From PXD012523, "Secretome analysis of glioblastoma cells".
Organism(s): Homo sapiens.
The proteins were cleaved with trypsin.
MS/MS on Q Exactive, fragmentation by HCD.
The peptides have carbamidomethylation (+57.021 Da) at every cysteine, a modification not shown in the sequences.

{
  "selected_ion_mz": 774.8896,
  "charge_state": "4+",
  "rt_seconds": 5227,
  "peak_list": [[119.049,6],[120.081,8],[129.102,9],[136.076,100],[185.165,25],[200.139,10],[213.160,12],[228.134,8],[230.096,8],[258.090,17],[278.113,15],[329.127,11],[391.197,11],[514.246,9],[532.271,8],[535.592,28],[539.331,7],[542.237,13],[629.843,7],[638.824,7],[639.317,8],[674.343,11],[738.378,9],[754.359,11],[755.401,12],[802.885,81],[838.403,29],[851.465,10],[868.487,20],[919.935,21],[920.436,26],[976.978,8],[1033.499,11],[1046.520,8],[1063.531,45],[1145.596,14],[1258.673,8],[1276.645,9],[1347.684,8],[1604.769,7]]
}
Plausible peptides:
1) IVGNSGLNIYNLYAPCAGGVPSHFRYEK, 0.90
Molecular formula: C140H210N38O40S; Organism: Homo sapiens; Order taken from the database: I1-V2, G3-N8, G18-V20, P21-K28
Fragment annotation:
120.081 immonium F
129.102 y1-H2O
136.076 immonium Y
185.165 a2
200.139 int LN-CO
213.160 b2
228.134 int LN
230.096 int PC-CO
258.090 int PC
278.113 int YN
329.127 int APC
391.197 int NIY
532.271 y8²⁺
535.592 y14³⁺
542.237 int PCAGGV
638.824 y11²⁺
674.343 y12²⁺
738.378 b8-NH3
754.359 y13²⁺
755.401 b8
802.885 y14²⁺
838.403 y15²⁺
851.465 b9-NH3
868.487 b9
919.935 y16²⁺
920.436 y16²⁺+i
1033.499 y18²⁺
1063.531 y8
1145.596 b11
1258.673 b12
1276.645 y11
1347.684 y12
1604.769 y14